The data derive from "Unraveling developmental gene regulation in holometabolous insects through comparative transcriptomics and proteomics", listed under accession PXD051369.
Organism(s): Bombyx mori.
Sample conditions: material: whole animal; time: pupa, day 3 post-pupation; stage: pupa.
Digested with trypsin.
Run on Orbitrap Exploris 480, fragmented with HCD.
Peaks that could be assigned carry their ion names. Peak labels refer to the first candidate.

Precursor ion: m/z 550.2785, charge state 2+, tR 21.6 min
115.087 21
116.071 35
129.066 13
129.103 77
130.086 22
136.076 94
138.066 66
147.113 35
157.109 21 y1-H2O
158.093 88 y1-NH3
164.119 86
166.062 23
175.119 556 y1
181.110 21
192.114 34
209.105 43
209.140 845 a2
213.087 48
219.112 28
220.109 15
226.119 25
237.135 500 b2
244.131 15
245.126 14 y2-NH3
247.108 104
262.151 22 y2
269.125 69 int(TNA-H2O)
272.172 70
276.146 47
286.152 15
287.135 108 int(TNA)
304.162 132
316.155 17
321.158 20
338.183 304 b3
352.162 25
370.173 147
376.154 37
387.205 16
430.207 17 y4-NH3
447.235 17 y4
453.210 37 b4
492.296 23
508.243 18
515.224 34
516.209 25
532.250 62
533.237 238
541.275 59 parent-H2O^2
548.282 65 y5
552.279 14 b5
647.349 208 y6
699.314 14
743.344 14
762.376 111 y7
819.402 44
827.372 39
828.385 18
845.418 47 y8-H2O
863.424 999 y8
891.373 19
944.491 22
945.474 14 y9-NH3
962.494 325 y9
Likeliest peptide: HVTDVTNASR
Confidence: 99%
PTMs: none | Elemental formula: C44H74N16O17 | Calculated mass: 1098.5418 Da | Intensity explained: 70% | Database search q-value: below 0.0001 | Residues whose order the peaks leave open: N7-A8